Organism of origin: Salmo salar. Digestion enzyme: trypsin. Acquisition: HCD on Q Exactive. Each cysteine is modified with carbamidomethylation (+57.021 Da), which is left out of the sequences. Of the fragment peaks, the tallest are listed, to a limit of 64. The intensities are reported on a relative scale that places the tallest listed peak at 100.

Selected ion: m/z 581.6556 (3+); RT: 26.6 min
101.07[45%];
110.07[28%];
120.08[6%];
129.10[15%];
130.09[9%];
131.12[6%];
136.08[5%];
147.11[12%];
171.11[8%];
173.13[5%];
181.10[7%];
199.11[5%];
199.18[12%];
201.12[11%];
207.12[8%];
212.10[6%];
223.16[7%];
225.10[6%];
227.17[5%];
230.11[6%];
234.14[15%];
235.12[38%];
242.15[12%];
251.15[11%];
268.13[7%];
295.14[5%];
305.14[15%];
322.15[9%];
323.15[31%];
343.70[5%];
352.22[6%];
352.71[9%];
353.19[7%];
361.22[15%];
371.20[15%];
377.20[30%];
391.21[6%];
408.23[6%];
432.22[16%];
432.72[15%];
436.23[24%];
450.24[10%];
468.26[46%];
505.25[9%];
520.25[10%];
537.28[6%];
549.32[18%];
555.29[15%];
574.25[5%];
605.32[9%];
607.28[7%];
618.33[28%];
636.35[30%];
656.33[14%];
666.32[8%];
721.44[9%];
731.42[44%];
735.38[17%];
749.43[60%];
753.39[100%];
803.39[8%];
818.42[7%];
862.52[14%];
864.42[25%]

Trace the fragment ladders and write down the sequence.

Precursor: m/z 581.6556; charge: 3+; neutral mass: 1741.945 Da.

The y ions, taken from the C-terminus, build up from water plus a proton (19.018):
y1 147.11: +128.09 = K
y2 234.14: +87.03 = S
y3 371.20: +137.06 = H
y4 468.26: +97.06 = P
y5 555.29: +87.03 = S
y6 656.33: +101.04 = T
y7 753.39: +97.06 = P
End of the y ladder to MH+: 989.56 = a stretch that the mass alone does not identify

b series from the N-terminal end, starting value H+ (1.007):
b(n) 323.15: +322.14 = a stretch that the mass alone does not identify
b(n) 436.23: +113.08 = L/I
b(n) 549.32: +113.09 = L/I
b(n) 636.35: +87.03 = S
b(n) 749.43: +113.08 = L/I
b(n) 862.52: +113.09 = L/I

From b 862.52, y 753.39 and the neutral mass: 128.05 = Q

Sequence with mass gaps: <gap 322.14>LLSLLQPTSPHSK. Mass does not tell L from I, so L stands for either.

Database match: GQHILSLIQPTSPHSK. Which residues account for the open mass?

GQH weighs 322.139, for the gap of 322.14.
Whole peptide: calculated 1741.948 Da, measured 1741.945.

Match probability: 0.99
Explained peaks: 101.07: immonium Q, 110.07: immonium H, 129.10: y1-H2O, 130.09: y1-NH3, 147.11: y1, 171.11: int. PT-CO, 173.13: int. LS-CO, 181.10: int. PT-H2O, 199.11: int. PT, 199.18: int. IL-CO, 201.12: int. LS, 207.12: int. PH-CO, 223.16: int. HI-CO, 225.10: int. HS, 227.17: int. IL, 234.14: y2, 235.12: int. PH, 242.15: int. IQ, 251.15: int. HI, 305.14: b3-H2O, 322.15: int. SPH, 323.15: b3, 353.19: y3-H2O, 371.20: y3, 377.20: y7++, 408.23: a4, 432.22: y8-H2O++, 432.72: y8-NH3++, 436.23: b4, 450.24: y4-H2O, 468.26: y4, 520.25: int. PTSPH, 537.28: y5-H2O, 549.32: b5, 555.29: y5, 618.33: b6-H2O, 636.35: b6, 656.33: y6, 721.44: a7, 731.42: b7-H2O, 735.38: y7-H2O, 749.43: b7, 753.39: y7, 862.52: b8, 864.42: y8-NH3